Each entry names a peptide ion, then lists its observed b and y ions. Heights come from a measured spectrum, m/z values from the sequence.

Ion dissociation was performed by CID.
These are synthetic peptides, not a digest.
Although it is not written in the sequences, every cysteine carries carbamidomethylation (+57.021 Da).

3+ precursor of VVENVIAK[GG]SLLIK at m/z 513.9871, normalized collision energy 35
199.144/60 [b2];
260.197/20 [y2];
373.281/20 [y3];
408.271/30 [y6^2];
442.230/10 [b4];
443.790/100 [y7^2];
486.365/20 [y4];
500.332/60 [y8^2];
541.298/60 [b5];
573.397/50 [y5];
606.887/50 [y10^2];
654.382/40 [b6];
671.409/1000 [y11^2];
720.943/120 [y12^2];
815.535/20 [y6];
886.572/50 [y7];
999.656/20 [y8]

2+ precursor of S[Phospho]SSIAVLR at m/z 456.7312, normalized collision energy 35
175.119/250 [y1];
229.658/60 [y4^2];
255.038/190 [b2];
286.200/50 [y5^2];
288.203/1000 [y2];
329.716/110 [y6^2];
342.070/50 [b3];
387.271/500 [y3];
526.191/100 [b5];
571.393/220 [y5];
625.259/110 [b6];
658.425/270 [y6];
738.343/70 [b7];
745.457/10 [y7]

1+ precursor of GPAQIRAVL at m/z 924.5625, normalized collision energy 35
354.177/185 [b4];
458.309/130 [y4];
467.261/148 [b5];
571.393/185 [y5];
623.362/963 [b6];
694.399/481 [b7];
699.451/185 [y6];
770.488/167 [y7];
793.468/1000 [b8];
867.541/93 [y8]

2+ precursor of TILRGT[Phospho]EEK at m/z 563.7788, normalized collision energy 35
215.139/310 [b2];
242.666/20 [b4^2];
271.176/30 [b5^2];
276.155/860 [y2];
293.610/10 [y4^2];
322.120/70 [y5^2];
328.223/710 [b3];
361.683/40 [b6^2];
400.171/70 [y6^2];
405.198/390 [y3];
426.205/50 [b7^2];
456.713/450 [y7^2];
484.324/440 [b4];
490.726/260 [b8^2];
513.255/40 [y8^2];
541.346/360 [b5];
586.212/140 [y4];
643.233/200 [y5];
722.360/250 [b6];
799.335/1000 [y6];
851.402/510 [b7];
912.419/280 [y7];
980.445/520 [b8]

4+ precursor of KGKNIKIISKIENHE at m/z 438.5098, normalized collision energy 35
148.060/30 [y1];
285.119/10 [y2];
321.148/110 [y5^2];
335.224/50 [b6^2];
370.917/10 [b10^3];
385.196/20 [y6^2];
391.766/10 [b7^2];
399.162/60 [y3];
404.231/20 [y10^3];
408.611/30 [b11^3];
428.712/20 [y7^2];
448.308/10 [b8^2];
485.254/80 [y8^2];
491.824/30 [b9^2];
522.638/30 [y13^3];
528.205/80 [y4];
535.326/180 [b14^3];
541.796/1000 [y9^2];
555.872/80 [b10^2];
605.843/30 [y10^2];
641.289/60 [y5];
719.407/20 [y12^2];
856.416/20 [y7]

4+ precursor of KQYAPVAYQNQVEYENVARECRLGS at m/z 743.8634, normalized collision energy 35
294.661/20 [b5^2];
379.713/30 [b7^2];
420.224/20 [b3];
439.219/40 [y7^2];
461.245/110 [b8^2];
474.738/30 [y8^2];
491.261/160 [b4];
524.272/10 [y9^2];
525.274/50 [b9^2];
561.270/20 [y14^3];
581.293/30 [y10^2];
582.296/60 [b10^2];
588.314/20 [b5];
592.287/20 [y5];
646.325/210 [b11^2];
684.657/140 [y17^3];
687.382/290 [b6];
695.859/90 [b12^2];
721.330/10 [y6];
727.346/90 [y12^2];
751.375/20 [b19^3];
758.420/400 [b7];
760.381/80 [b13^2];
791.868/560 [y13^2];
794.389/10 [b20^3];
841.402/1000 [y14^2];
851.743/40 [y22^3];
905.431/290 [y15^2];
906.434/120 [b15^2];
921.483/120 [b8];
937.461/50 [b23^3];
956.468/30 [b24^3];
962.453/960 [y16^2];
963.455/340 [b16^2];
1026.482/330 [y17^2];
1048.508/20 [b18^2];
1049.542/80 [b9];
1108.013/140 [y18^2];
1143.532/70 [y19^2];
1163.584/20 [b10]

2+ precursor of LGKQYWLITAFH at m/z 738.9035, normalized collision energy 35
299.208/130 [b3];
303.145/240 [y2];
374.182/190 [y3];
427.266/460 [b4];
444.242/20 [y7^2];
445.250/30 [b7^2];
475.230/870 [y4];
501.792/30 [b8^2];
525.774/30 [y8^2];
552.316/30 [b9^2];
587.835/40 [b10^2];
588.314/630 [y5];
589.803/180 [y9^2];
590.330/380 [b5];
653.851/940 [y10^2];
661.369/100 [b11^2];
682.362/330 [y11^2];
701.398/730 [y6];
776.409/420 [b6];
887.477/860 [y7];
889.493/540 [b7];
1002.577/890 [b8];
1050.541/1000 [y8];
1103.625/240 [b9];
1174.662/290 [b10];
1178.599/670 [y9];
1321.730/690 [b11]

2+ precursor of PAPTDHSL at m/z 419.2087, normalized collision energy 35
132.102/10 [y1];
169.097/320 [b2];
219.134/40 [y2];
310.145/30 [b6^2];
335.164/380 [y6^2];
353.661/190 [b7^2];
356.193/20 [y3];
367.198/20 [b4];
370.682/30 [y7^2];
471.220/10 [y4];
482.225/30 [b5];
572.267/30 [y5];
619.283/50 [b6];
669.320/1000 [y6];
740.357/40 [y7]